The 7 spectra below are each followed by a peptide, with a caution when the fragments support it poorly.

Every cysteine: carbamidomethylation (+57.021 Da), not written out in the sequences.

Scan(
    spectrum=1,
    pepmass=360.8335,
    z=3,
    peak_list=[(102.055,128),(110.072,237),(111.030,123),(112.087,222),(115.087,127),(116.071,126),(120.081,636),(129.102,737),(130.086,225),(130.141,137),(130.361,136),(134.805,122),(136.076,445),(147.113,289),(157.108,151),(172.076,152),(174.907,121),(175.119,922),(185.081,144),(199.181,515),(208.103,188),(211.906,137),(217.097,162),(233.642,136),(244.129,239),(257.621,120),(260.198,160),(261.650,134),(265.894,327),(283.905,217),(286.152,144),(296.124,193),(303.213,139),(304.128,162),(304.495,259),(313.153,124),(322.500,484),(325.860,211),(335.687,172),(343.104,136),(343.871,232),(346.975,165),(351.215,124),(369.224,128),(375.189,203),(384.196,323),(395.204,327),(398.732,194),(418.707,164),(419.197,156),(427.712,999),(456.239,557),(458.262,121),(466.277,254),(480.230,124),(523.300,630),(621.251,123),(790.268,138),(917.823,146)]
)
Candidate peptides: unidentified

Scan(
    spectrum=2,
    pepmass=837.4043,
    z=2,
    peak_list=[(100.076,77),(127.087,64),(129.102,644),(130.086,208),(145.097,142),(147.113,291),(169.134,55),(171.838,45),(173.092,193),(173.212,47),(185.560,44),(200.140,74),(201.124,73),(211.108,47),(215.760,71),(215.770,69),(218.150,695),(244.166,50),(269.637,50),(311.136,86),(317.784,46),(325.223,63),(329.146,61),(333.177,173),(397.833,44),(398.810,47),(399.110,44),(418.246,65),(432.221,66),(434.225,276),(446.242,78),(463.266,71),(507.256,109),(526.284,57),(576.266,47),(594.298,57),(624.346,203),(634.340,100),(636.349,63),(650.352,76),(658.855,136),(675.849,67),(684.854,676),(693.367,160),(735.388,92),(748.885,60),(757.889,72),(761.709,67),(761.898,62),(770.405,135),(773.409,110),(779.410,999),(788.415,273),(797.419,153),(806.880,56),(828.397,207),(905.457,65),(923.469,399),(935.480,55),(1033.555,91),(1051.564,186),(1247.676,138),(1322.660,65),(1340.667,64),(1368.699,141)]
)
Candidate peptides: no peptide assigned

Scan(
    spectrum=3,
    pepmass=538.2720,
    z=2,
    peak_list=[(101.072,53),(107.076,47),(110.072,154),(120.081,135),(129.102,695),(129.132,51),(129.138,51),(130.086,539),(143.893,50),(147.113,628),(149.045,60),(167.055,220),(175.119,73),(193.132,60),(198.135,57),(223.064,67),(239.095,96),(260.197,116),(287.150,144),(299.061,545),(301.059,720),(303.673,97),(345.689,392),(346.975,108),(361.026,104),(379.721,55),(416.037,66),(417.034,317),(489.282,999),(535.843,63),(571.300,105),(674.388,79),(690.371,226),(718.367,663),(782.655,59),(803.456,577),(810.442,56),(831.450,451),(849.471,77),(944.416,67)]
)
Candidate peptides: unidentified

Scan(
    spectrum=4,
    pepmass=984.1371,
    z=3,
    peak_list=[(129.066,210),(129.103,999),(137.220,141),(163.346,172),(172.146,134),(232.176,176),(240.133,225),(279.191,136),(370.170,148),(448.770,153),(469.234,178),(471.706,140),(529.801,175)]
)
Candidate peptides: no confident match

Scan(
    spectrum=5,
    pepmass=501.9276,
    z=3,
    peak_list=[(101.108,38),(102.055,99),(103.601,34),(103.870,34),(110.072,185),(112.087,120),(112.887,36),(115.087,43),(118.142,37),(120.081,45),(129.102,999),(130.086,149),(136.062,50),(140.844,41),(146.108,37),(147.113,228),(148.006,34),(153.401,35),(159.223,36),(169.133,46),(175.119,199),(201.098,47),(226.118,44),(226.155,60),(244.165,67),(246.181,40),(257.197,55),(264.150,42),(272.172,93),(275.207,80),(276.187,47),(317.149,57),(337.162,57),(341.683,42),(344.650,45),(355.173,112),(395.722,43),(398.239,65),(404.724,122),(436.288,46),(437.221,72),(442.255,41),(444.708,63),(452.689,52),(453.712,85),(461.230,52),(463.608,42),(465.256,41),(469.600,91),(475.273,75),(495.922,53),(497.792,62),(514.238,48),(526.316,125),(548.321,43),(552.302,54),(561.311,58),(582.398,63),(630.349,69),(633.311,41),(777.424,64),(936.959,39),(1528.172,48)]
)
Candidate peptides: none found

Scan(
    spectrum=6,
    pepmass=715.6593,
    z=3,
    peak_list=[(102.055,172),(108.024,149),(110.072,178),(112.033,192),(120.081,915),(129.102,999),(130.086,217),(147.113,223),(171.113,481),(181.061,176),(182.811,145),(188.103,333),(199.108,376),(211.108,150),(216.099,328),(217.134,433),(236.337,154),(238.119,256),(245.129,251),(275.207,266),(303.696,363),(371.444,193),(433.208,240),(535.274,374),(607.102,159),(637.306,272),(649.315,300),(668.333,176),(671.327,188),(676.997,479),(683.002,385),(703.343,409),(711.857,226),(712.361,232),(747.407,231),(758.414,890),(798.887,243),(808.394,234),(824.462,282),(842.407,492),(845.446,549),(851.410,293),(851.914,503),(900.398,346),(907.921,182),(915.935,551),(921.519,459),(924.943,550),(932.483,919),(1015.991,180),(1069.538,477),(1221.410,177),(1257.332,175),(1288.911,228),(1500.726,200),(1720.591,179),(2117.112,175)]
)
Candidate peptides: no reliable match

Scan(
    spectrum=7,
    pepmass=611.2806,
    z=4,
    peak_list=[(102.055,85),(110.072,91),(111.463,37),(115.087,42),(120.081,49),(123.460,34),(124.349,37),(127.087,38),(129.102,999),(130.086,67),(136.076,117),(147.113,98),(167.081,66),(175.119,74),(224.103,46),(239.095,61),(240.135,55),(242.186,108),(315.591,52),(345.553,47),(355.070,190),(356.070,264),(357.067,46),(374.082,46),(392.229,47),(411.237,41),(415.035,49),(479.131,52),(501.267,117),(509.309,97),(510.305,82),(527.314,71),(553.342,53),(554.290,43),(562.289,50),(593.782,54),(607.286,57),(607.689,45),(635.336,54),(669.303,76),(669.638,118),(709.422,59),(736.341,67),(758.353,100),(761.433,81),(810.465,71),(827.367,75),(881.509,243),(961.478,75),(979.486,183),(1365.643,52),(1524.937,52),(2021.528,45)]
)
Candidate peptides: no confident match

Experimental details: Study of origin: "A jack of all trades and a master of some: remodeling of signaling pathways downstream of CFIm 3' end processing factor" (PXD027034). The sample under study is from Homo sapiens. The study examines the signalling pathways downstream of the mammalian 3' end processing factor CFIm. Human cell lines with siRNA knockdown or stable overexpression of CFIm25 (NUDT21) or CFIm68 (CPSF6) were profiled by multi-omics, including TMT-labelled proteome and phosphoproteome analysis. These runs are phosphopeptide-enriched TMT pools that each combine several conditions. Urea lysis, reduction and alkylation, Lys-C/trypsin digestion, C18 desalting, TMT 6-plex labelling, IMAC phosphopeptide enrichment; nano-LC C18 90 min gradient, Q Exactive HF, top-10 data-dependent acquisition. Instrument of acquisition: Q Exactive HF.